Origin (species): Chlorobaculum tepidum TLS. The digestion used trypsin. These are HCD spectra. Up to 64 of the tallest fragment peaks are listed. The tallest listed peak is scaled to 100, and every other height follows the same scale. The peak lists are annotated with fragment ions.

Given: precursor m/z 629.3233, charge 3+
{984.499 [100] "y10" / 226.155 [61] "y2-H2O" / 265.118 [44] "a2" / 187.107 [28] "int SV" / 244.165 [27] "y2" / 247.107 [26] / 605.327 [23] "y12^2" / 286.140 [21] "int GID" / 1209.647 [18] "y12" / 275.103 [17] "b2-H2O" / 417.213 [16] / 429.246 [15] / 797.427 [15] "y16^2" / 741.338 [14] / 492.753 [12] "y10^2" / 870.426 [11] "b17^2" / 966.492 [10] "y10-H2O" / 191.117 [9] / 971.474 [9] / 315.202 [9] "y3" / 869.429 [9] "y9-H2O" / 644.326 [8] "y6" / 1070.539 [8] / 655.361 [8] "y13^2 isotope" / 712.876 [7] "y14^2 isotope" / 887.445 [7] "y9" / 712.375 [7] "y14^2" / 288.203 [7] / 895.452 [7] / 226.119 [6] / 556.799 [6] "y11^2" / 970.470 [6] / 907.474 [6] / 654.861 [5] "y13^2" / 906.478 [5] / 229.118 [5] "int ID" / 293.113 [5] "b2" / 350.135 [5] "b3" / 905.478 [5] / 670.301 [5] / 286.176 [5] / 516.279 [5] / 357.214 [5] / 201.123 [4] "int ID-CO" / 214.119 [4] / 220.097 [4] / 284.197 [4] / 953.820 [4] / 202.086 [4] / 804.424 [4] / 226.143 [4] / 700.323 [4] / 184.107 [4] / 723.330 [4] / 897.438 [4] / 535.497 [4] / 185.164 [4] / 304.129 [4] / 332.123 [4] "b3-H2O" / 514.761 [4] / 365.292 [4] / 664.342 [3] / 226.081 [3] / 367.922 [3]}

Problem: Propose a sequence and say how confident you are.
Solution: EYGIDVPKPGSVEAEAPK
Confidence: 99%

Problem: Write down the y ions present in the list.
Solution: y2, y3, y6, y9, y10, y11, y12, y13, y14 and y16.

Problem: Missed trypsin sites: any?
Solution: The peptide contains none.

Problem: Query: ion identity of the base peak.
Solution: Peak at m/z 984.499, assigned y10: the last 10 residues (PGSVEAEAPK), charge 1+.

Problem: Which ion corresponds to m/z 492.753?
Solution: Ion y10^2 is the peak at m/z 492.753: the last 10 residues (PGSVEAEAPK), charge 2+.